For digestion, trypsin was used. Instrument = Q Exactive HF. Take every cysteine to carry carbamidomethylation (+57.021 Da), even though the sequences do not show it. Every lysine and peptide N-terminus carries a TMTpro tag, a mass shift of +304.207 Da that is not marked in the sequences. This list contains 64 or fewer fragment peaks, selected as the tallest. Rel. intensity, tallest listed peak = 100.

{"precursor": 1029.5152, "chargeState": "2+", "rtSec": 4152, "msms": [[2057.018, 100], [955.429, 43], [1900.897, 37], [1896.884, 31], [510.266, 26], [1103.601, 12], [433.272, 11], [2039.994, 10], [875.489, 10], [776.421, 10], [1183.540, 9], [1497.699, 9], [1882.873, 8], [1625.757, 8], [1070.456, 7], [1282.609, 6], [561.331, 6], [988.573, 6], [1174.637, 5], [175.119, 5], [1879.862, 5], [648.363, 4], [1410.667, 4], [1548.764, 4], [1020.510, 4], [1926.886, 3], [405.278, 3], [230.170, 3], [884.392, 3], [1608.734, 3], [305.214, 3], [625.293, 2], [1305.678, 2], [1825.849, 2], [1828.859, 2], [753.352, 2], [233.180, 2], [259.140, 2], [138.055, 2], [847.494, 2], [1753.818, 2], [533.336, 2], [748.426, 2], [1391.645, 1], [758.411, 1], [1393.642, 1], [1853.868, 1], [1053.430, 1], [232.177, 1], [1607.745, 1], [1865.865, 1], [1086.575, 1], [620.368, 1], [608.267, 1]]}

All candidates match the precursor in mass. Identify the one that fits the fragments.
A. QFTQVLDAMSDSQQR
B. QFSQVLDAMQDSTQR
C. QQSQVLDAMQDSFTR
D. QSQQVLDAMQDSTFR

Best fit: C
Matched b and y ions stand at 4 for A, 4 for B, 22 for C and 20 for D.

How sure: confident
Ions assigned:
y1 175.119
y2-NH3 259.140
cleaved tag 305.214
a1 405.278
b1 433.272
y4 510.266
a2 533.336
b2 561.331
y5-NH3 608.267
a3 620.368
y5 625.293
b3 648.363
a4 748.426
y6 753.352
b4-H2O 758.411
b4 776.421
a5 847.494
b5 875.489
y7 884.392
y8 955.429
b6 988.573
p-H2O(2+) 1020.510
y9-NH3 1053.430
y9 1070.456
b7-NH3 1086.575
b7 1103.601
b8 1174.637
y10 1183.540
y11 1282.609
b9 1305.678
y12-NH3 1393.642
y12 1410.667
y13 1497.699
b11 1548.764
y14-H2O 1607.745
y14-NH3 1608.734
y14 1625.757